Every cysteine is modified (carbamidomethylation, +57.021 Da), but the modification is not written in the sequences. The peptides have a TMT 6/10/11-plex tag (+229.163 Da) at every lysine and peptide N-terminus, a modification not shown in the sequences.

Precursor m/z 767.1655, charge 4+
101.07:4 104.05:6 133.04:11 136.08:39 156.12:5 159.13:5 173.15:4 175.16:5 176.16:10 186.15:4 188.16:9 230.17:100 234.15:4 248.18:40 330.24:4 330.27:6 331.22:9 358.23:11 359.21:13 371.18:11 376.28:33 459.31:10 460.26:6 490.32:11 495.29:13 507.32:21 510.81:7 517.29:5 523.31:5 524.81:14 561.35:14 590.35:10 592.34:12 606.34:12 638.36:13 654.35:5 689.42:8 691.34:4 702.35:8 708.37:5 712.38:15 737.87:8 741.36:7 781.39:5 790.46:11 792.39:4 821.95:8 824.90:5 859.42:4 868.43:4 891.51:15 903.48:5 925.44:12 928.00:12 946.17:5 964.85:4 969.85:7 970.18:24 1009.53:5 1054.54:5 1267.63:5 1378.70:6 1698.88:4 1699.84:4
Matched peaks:
- 376.28: y1 +K
- 490.32: y2 +N
- 561.35: y3 +A
- 689.42: y4 +Q
- 790.46: y5 +T
- 891.51: y6 +T
- 821.95: y10^2
- 928.00: y12^2 +PN[+0.9840]
- 1009.53: y13^2 +Y
- 359.21: b1 +E
- 460.26: b2 +T
- 517.29: b3 +G
- 691.34: b5 +SS
- 524.81: b6^2 +K
- 606.34: b7^2 +Y
- 712.38: b9^2 +PN[+0.9840]
- 792.39: b10^2 +C
- 331.22: a1
- 101.07: imm. Q
- 133.04: imm. C(cam)
- 136.08: imm. Y
- 230.17: cleaved tag
Proposed sequence: ETGSSKYPN[+0.9840]CAYKTTQANK
Confidence: very high, 98%
Other possibilities: none close
Mods: deamidation on N9; Chemical formula: C122[13C]16H221N29[15N]4O42S; Precursor mass error: +0.6 ppm; Explained intensity: 50%; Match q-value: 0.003; Protein match: Ribonuclease pancreatic (RNASE1, P61823); Species: Bos taurus

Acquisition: The analysed material came from Mus musculus. The study asks how a stem-loop in the 5' UTR of mouse Hoxa9 mRNA recruits ribosomes through rRNA expansion segment ES9S. RNA-protein complexes were pulled down with 4xS1m-aptamer fusion RNAs (Hoxa9 elements P3 and P4 in C3H/10T1/2 cell lysate; Hoxa9 IRES180 and an unrelated viral IRES in E11.5 embryo lysate) against an aptamer-only control, and quantified by TMT 6plex. Experimental condition: strain: C3H/10T1/2; material: cell lysate; extract: 4xS1m aptamer RNA pulldown, RNase A eluate. For digestion, trypsin was used. Spectra from LTQ Orbitrap Elite, fragmentation method HCD.